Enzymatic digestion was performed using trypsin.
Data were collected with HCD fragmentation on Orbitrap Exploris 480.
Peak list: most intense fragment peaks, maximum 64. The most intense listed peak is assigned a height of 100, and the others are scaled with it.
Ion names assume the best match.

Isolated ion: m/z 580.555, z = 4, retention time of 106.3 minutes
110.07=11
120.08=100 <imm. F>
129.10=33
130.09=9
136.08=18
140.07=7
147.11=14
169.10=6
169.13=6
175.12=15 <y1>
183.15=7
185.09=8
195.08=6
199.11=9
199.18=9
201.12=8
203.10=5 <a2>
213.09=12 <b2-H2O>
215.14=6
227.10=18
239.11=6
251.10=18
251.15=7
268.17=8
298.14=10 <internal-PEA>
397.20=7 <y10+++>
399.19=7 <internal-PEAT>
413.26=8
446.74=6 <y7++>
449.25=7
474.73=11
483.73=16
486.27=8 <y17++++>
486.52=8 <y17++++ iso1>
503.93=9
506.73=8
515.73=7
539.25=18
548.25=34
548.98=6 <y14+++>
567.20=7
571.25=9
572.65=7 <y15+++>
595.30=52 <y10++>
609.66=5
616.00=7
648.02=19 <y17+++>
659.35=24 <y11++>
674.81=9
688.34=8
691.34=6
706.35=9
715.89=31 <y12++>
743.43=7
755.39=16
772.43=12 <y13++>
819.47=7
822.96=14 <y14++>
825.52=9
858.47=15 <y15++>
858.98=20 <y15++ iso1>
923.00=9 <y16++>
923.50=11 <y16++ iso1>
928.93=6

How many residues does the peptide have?
It has 20 residues.

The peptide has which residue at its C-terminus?
Arginine (R)

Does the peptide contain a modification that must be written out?
No modification to report.

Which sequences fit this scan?
ETFPEATIIKPAEIFGREDR
Chance of being right: 99%